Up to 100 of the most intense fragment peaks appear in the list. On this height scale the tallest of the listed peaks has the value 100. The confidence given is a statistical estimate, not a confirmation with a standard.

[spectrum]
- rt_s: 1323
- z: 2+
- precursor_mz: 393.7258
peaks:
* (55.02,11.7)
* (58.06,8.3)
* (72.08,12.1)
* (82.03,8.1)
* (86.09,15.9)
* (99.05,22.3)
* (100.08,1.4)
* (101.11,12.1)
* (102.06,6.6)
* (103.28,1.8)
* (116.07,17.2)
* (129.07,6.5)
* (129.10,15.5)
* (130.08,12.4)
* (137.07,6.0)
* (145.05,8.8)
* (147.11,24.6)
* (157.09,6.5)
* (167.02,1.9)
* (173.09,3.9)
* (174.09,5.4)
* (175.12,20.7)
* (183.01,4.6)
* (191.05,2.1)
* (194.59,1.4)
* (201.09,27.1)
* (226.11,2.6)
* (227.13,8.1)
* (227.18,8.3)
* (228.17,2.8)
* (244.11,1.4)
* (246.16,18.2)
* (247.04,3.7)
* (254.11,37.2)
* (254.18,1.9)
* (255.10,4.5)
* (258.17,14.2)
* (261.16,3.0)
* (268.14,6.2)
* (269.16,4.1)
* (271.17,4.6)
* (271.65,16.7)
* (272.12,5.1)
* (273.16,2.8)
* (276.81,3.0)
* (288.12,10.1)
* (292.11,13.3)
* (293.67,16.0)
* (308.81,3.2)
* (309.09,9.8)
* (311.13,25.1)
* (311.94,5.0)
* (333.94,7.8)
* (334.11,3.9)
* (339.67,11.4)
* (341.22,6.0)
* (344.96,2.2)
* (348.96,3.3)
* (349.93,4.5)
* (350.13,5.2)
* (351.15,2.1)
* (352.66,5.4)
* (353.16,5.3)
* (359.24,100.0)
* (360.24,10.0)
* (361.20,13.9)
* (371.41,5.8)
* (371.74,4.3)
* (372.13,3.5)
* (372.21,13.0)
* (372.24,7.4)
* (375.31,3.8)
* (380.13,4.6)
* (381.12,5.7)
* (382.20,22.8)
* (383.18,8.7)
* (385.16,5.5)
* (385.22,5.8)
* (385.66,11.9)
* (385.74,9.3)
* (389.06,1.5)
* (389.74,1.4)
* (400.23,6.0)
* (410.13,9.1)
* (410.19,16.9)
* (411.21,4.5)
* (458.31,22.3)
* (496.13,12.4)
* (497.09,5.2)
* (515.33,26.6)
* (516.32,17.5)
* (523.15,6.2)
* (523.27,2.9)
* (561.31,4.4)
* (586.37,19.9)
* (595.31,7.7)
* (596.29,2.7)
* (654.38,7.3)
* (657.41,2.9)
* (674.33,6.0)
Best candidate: EAAGVLAR (confidence 0.98)
Modified residues: none
Chemical formula: C33H59N11O11
Intensity explained: 32%
Bond coverage: 6 of 7
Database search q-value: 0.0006
Protein match: Magnesium transport protein CorA (corA, I3R5G2)
Location: 200-207
Organism: Haloferax mediterranei
Order not shown by the fragments: L6-A7
Annotation: 72.08 is imm. V | 102.06 is a1 | 173.09 is a2 | 175.12 is y1 | 201.09 is b2 | 254.11 is b3-H2O | 258.17 is y5++ | 272.12 is b3 | 341.22 is int AGVL | 359.24 is y3 | 385.22 is parent-NH3++ | 458.31 is y4 | 515.33 is y5 | 586.37 is y6 | 657.41 is y7

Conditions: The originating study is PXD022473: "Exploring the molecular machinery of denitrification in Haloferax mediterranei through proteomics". Taxonomy: Haloferax mediterranei ATCC 33500. Recorded for this sample: strain: R-4 (ATCC 33500); material: membrane fraction (detergent micelles); genotype: wild type; treatment: anaerobic with 50 mM nitrate (denitrifying); time: 6 days anaerobic incubation; medium: 20% salt water with 0.5% yeast extract; extract: Triton X-100 solubilised membrane proteins; method: reversed-phase peptide LC, positive ESI QTOF, Auto MS/MS. Enzyme used for proteolysis: trypsin. Fragmentation used: CID.